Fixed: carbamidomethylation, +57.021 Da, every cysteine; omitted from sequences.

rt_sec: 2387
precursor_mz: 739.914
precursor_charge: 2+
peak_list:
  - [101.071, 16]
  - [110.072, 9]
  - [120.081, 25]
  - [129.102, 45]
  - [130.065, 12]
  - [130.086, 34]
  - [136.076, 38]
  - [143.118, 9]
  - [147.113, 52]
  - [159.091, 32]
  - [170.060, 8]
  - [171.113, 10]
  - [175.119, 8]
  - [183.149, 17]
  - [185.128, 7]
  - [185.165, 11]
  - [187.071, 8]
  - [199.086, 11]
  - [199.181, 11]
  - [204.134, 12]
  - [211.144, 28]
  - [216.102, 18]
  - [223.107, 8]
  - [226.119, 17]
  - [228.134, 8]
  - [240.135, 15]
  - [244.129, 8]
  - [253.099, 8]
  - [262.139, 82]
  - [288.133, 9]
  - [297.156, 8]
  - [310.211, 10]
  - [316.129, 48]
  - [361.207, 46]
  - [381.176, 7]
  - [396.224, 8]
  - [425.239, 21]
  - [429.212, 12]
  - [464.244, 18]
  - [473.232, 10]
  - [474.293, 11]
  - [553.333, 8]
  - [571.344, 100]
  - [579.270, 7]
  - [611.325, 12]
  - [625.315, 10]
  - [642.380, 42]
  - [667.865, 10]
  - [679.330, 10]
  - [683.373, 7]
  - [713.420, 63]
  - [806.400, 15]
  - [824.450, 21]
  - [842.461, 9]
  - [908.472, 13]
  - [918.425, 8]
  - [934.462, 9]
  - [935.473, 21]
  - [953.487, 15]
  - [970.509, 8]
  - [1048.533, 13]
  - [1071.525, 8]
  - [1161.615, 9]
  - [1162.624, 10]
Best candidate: IGS[Dehydrated]GLVQEAAPLVDK [0.80]; or something unlisted [0.20]
Observed mass: 1477.813 Da
Matched peaks: 571.344 y5, 262.139 y2, 713.420 y7, 147.113 y1, 361.207 y3, 129.102 y1-H2O, 642.380 y6, 130.086 y1-NH3, 211.144 internal-PL, 824.450 y8-H2O, 425.239 internal-PLVD, 183.149 internal-PL-CO, 101.071 immonium Q, 953.487 y9-NH3, 240.135 b3, 474.293 y4, 310.211 internal-PLV, 171.113 b2, 842.461 y8, 143.118 a2, 297.156 b4, 553.333 y5-H2O, 228.134 internal-VQ, 244.129 y2-H2O, 683.373 y14²⁺

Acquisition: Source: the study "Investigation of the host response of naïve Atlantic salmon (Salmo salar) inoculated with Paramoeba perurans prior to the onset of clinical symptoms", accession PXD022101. Material from Salmo salar was analysed. Conditions of this sample: material: blood serum. For digestion, trypsin was used. Recorded with HCD fragmentation (instrument: Q Exactive).